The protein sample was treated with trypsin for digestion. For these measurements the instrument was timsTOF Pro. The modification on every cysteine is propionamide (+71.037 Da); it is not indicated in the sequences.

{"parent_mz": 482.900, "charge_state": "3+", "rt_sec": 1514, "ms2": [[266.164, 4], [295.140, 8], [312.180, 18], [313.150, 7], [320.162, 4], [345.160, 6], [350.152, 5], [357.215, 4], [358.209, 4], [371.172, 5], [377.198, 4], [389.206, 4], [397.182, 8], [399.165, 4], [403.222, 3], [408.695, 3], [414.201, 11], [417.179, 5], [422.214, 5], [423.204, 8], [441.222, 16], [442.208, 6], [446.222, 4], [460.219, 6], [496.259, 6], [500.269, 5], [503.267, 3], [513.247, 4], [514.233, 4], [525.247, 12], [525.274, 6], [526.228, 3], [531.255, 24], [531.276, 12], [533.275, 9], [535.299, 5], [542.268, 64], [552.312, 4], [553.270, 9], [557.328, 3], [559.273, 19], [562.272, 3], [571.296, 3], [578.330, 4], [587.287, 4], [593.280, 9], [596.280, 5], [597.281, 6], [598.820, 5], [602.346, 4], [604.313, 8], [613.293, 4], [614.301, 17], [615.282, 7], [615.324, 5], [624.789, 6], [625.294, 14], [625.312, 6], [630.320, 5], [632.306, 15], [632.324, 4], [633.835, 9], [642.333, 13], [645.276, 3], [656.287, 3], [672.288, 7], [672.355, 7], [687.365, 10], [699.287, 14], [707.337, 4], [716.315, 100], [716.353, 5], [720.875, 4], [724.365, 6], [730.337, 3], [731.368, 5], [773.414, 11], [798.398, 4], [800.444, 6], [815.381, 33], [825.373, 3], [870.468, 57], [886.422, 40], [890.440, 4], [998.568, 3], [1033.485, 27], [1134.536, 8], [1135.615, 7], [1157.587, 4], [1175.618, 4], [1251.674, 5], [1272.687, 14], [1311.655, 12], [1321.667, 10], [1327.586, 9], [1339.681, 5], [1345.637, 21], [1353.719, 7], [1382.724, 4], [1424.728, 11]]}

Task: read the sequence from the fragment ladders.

Neutral mass 1445.678 Da (precursor m/z 482.900, 3+).

y-ion ladder, read starting at the C-terminus, from H2O plus a proton (19.018):
y2 312.180: +293.162 = possibly H + R
y3 441.222: +129.042 = E
y4 542.268: +101.046 = T
y5 716.315: +174.047 = C(+71.04)
y6 815.381: +99.066 = V
y7 886.422: +71.041 = A
y8 1033.485: +147.063 = F
y9 1134.536: +101.051 = T
y11 1345.637: +211.101 = possibly N + P
End of the y ladder to MH+: 101.05 = T

b series, reading in from the N-terminus, initial value a proton (1.007):
b 313.150: +312.143 = a gap that this step does not resolve
b 414.201: +101.051 = T
b 632.306: +218.105 = possibly A + F
b 731.368: +99.062 = V

Result: T{211.101}TFAVCTE{293.162}, incomplete where a mass is shown.

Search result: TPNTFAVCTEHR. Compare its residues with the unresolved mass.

PN weighs 211.096, for the gap of 211.101.
HR weighs 293.160, for the gap of 293.162.
Its calculated mass is 1445.672 Da, and the precursor gives 1445.678.

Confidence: confident
Annotation: 716.315: y5 | 542.268: y4 | 886.422: y7 | 815.381: y6 | 1033.485: y8 | 531.255: PNTFA internal | 1345.637: y11 | 312.180: y2 | 614.301: b6-H2O | 441.222: y3 | 632.306: b6 | 699.287: y5-NH3 | 525.247: y4-NH3 | 414.201: b4 | 1134.536: y9 | 604.313: a6 | 295.140: b3-H2O | 423.204: y3-H2O | 615.282: b6-NH3 | 313.150: b3 | 345.160: AVC internal | 460.219: PNTF internal | 624.789: y10 2+ | 731.368: b7 | 630.320: PNTFAV internal | 350.152: y5-NH3 2+ | 320.162: TFA internal